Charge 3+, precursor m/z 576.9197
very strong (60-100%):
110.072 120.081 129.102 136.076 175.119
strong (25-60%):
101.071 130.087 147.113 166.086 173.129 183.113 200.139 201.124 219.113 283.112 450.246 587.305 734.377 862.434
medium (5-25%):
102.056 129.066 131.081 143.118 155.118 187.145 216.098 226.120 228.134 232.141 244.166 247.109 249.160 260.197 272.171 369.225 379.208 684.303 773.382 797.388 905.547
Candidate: M(ox)YSTD(-h2o)DGVQFHAFGR - 40%; else M(ox)YSTDD(-h2o)GVQFHAFGR - 35%; else M(ox)YS(-h2o)TDDGVQFHAFGR - 5%; else M(ox)YST(-h2o)DDGVQFHAFGR - 5%
From protein: 116 kDa U5 small nuclear ribonucleoprotein component (EFTUD2, Q15029)
Protein positions: 481-495
Neutral mass: 1727.737 Da
Peak labels (first sequence):
136.076	immonium Y
120.081	immonium F
110.072	immonium H
175.119	y1
200.139	internal VQ-CO
587.305	y5
283.112	a2
450.246	y4
101.071	immonium Q
734.377	y6
219.113	internal AF
862.434	y7
379.208	y3
247.109	b2-CH4SO
232.141	y2
228.134	internal VQ

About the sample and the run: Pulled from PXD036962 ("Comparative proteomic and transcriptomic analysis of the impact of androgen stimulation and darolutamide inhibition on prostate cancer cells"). In terms of species, the sample is from Homo sapiens. Experimental condition: strain: VCaP; material: prostate cancer cell line. The proteins had been digested by trypsin. Instrument = Q Exactive Plus; fragmentation = HCD.